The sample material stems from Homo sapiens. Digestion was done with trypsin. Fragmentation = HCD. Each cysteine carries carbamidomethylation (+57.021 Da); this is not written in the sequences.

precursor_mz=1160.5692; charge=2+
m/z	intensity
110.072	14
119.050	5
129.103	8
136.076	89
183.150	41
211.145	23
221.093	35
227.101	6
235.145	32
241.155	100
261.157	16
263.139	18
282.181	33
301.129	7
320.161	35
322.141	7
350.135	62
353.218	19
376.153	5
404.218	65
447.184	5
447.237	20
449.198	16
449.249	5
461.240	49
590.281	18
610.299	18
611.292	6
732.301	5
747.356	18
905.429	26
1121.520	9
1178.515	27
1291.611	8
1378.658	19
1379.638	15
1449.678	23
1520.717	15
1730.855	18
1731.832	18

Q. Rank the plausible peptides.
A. {"(ac)-VVYGEPIAASLGTDGTHYWNK": "confident"}

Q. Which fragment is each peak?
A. 110.072: imm(H) | 129.103: y1-H2O | 136.076: imm(Y) | 183.150: int. PI-CO | 211.145: int. PI | 221.093: int. YG | 227.101: int. EP | 235.145: int. VY-CO | 241.155: b2 | 261.157: y2 | 263.139: int. VY | 282.181: int. PIA | 301.129: int. HY | 320.161: int. VYG | 350.135: int. YGE | 353.218: int. PIAA | 404.218: b3 | 447.237: y3 | 461.240: b4 | 590.281: b5 | 610.299: y4 | 747.356: y5 | 905.429: y7 | 1178.515: y10 | 1291.611: y11 | 1449.678: y13 | 1520.717: y14 | 1730.855: y16

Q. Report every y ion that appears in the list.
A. y2, y3, y4, y5, y7, y10, y11, y13, y14 and y16.

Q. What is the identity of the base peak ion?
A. For m/z 241.155, the assignment is b2: the first 2 residues (VV), charge 1+.

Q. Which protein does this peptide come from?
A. Dihydropyrimidinase (DPYS, Q14117), residues 267 to 287.